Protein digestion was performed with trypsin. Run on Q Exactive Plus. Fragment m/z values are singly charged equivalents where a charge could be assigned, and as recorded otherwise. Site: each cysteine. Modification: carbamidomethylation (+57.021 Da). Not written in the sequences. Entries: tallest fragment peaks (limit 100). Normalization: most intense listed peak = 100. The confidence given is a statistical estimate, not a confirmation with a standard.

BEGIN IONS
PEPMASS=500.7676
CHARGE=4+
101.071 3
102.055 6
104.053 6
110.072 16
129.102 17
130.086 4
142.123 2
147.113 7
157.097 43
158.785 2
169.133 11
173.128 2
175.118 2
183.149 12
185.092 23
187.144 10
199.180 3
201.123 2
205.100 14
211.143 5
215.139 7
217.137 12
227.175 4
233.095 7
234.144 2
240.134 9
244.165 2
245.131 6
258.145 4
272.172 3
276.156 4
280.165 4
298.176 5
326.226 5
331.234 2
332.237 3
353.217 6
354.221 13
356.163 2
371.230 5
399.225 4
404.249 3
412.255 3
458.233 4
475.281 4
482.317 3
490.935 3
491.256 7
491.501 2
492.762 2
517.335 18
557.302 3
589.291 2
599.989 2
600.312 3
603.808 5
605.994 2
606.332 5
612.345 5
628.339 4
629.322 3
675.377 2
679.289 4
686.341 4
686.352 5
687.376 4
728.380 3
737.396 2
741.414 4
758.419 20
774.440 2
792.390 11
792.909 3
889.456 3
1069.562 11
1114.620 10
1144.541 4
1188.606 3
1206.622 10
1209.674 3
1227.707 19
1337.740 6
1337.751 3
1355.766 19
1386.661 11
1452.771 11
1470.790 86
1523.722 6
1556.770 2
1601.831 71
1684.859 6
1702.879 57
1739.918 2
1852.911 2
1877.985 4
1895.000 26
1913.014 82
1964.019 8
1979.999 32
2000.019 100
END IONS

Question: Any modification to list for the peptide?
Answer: Nope.

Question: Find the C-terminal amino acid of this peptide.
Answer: Lysine, written K.

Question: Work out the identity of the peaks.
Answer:
  1470.790 y12
  1913.014 y16
  1601.831 y13
  1702.879 y14
  157.097 a2
  1895.000 y16-H2O
  185.092 b2
  1227.707 y10
  1355.766 y11
  517.335 y4
  129.102 y1-H2O
  205.100 int. TM-CO
  183.149 int. PL-CO
  1452.771 y12-H2O
  187.144 int. LT-CO
  1114.620 y9
  233.095 int. TM
  215.139 int. LT
  147.113 y1
  104.053 M immonium
  102.055 E immonium
  1684.859 y14-H2O
  211.143 int. PL
  606.332 y15(3+) isotope
  371.230 a4
  298.176 b3
  276.156 y2
  130.086 y1-NH3
  258.145 y2-H2O
  280.165 b3-H2O
  399.225 b4
  404.249 y3
  101.071 Q immonium
  792.909 y13-NH3(2+)
  1337.751 y11-H2O
  490.935 y12(3+)
  605.994 y15(3+)

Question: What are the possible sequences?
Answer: SPLTMDQIRPNTELKEK
Match probability: 99%
Alternatives: -

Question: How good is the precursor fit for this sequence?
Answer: Calculation gives m/z 500.7675, hence an error of +0.2 ppm.

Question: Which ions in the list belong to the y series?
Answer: y1, y2, y3, y4, y9, y10, y11, y12, y13, y14, y15 and y16.

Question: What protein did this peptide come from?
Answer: Ubiquitin conjugation factor E4 A (UBE4A, Q14139), residues 1034 to 1050.

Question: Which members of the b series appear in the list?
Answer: b2, b3 and b4.